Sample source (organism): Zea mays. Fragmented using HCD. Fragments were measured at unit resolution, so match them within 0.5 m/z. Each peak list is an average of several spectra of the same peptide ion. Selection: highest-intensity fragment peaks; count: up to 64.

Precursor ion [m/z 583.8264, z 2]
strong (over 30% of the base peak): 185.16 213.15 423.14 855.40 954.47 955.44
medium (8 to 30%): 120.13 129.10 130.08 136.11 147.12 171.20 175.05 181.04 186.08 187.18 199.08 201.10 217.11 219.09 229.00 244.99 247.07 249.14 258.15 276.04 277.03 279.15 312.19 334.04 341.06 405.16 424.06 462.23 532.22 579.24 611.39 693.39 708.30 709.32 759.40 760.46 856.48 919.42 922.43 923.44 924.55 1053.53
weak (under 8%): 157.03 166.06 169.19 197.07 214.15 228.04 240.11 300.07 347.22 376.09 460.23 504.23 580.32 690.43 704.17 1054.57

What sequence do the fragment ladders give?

For precursor m/z 583.8264 and charge 2+: neutral mass 1165.638 Da.

y ladder (C-terminus first), start = water + proton (19.018):
y1 147.12: +128.10 = K/Q
y2 276.04: +128.92 = E
y3 423.14: +147.10 = F
y ion 579.24: +156.10 = possibly R, or G + V (order not shown)
y ion 708.30: +129.06 = E
y ion 855.40: +147.10 = F
y ion 954.47: +99.07 = V
y ion 1053.53: +99.06 = V
From: last y ion; to: whole peptide (MH+); difference: 113.12 = L/I

The b ladder begins at 1.007 (a proton) and is read from the N-terminus:
b2 213.15: +212.14 = possibly D + P, or L/I + V (order not shown)
b3 312.19: +99.04 = V

Putting the steps together: LVVFE<156.10>FE(K/Q). This is not a full sequence. Leu and Ile weigh the same, so both are written L.

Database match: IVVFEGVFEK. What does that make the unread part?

The gap of 156.10 is GV, calculated 156.090.
Its calculated mass is 1165.638 Da, and the precursor gives 1165.638.

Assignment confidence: near certain
Fragment ions:
imm(F): 120.13
y1-H2O+: 129.10
y1+: 147.12
a2+: 185.16
b2+: 213.15
y2-H2O+: 258.15
y2+: 276.04
b3+: 312.19
y3-H2O+: 405.16
y3+: 423.14
y3+ iso1: 424.06
y4-H2O+: 504.23
y5+: 579.24
y5+ iso1: 580.32
y6-H2O+: 690.43
y6+: 708.30
y6+ iso1: 709.32
y7+: 855.40
y7+ iso1: 856.48
y8+: 954.47
y8+ iso1: 955.44
y9+: 1053.53
y9+ iso1: 1054.57